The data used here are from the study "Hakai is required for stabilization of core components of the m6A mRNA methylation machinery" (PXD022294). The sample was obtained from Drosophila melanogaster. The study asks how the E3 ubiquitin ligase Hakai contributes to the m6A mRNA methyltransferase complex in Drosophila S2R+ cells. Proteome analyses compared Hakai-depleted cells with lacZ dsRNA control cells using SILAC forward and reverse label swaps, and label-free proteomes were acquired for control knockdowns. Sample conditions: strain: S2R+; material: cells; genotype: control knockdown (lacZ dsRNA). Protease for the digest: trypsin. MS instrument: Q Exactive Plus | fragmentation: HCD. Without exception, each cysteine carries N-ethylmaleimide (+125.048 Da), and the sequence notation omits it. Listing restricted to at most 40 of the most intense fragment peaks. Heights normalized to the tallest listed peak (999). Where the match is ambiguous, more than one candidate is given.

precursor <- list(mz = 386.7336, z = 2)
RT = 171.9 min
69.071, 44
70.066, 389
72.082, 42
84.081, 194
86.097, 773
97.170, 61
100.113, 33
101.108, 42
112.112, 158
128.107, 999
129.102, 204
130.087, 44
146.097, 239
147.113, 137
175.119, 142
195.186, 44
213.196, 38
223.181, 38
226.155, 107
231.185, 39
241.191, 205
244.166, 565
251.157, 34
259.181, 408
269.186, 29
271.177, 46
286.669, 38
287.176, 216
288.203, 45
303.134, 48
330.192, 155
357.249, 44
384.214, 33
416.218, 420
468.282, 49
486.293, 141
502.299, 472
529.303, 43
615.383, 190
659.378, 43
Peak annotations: 70.066 -> immonium P, 84.081 -> immonium K-NH3, 86.097 -> immonium L/I, 101.108 -> a1, 129.102 -> y1-H2O, 130.087 -> y1-NH3, 147.113 -> y1, 226.155 -> y2-H2O, 244.166 -> y2, 259.181 -> a3, 287.176 -> b3, 357.249 -> y3, 416.218 -> b4, 468.282 -> y4-H2O, 486.293 -> y4, 529.303 -> b5
Putative peptide: KSAELPK [0.90]
Modifications: none | Mass error: +4.6 ppm | Matched intensity: 54% | Backbone bonds with an ion: 4 of 6 | Protein: Uncharacterized protein (Dmel\CG6026, Q9VE07)